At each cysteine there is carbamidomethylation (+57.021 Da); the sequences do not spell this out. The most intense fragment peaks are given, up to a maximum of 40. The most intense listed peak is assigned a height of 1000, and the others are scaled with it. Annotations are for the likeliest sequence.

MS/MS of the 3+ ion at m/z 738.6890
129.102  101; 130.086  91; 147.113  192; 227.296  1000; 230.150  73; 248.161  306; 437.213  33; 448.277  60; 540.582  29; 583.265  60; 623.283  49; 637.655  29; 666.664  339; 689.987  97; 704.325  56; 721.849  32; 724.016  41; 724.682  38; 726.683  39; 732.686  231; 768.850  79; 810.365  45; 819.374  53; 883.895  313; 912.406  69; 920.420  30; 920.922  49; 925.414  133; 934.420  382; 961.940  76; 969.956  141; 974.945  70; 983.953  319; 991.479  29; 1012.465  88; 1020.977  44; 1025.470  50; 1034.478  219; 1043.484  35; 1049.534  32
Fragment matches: 147.113 = y1, 248.161 = y2, 448.277 = y4, 1049.534 = y9, 637.655 = y15^3, 666.664 = y16^3, 437.213 = b7^2, 583.265 = b9^2, 704.325 = b11^2, 768.850 = b12^2, 819.374 = b13^2, 883.895 = b14^2, 934.420 = b15^2, 983.953 = b16^2, 1034.478 = b17^2, 129.102 = y1-18, 130.086 = y1-17, 230.150 = y2-18, 810.365 = b13-18^2, 925.414 = b15-18^2, 974.945 = b16-18^2, 1025.470 = b17-18^2, 732.686 = precursor-18^3
Best hit: SESRQERYEIEETETVTK
Match confidence: very high
Alternative assignments: -
Chemical formula: C91H148N26O38
Backbone bonds with an ion: 11 of 17
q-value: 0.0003
Species: Homo sapiens
Neutral mass: 2213.045 Da

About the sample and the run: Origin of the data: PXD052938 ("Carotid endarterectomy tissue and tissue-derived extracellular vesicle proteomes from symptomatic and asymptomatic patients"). The material is from Homo sapiens. The sample was digested using trypsin. Instrument: Orbitrap Exploris 480; fragmentation: HCD.